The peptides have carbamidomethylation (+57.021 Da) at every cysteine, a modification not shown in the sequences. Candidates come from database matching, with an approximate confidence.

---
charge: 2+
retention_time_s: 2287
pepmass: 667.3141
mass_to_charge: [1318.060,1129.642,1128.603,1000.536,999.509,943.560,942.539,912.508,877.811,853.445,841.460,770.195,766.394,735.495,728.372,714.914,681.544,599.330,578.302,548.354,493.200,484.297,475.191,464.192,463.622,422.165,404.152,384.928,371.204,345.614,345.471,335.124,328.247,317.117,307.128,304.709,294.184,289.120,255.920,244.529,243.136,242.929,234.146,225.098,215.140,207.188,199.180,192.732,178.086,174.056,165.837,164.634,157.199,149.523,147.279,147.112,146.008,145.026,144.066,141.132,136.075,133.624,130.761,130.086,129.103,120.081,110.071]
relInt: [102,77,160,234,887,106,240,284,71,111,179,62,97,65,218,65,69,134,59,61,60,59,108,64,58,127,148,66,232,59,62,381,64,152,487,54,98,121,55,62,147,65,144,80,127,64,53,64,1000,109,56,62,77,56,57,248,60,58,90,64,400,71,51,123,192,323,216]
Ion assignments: imm. H = 110.071, y1-H2O = 129.103, y1-NH3 = 130.086, imm. Y = 136.075, y1 = 147.112, a1 = 178.086, internal LE-CO = 215.140, internal HS = 225.098, y2 = 234.146, internal LE = 243.136, a2 = 307.128, b2-H2O = 317.117, b2 = 335.124, y3 = 371.204, b3-H2O = 404.152, b4-H2O = 475.191, y4 = 484.297, b4 = 493.200, y9 = 999.509
First choice: [+42.0106]-YESALEDLHSK [very strong, 99%]
Modifications: acetylation on the N-terminus
Monoisotopic mass: 1332.6198 Da
Error: -4.6 ppm
Matched intensity: 53%
Bonds covered: 6 of 10
Protein: Aldehyde oxidase (AOX1, Q06278)
Taxon: Homo sapiens
Observed mass: 1332.614 Da
Residues the ladder does not order: Y1-E2, S3-A4, L5-D7

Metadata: Taxon: Homo sapiens. Proteins were proteolysed with trypsin. Fragmentation = HCD.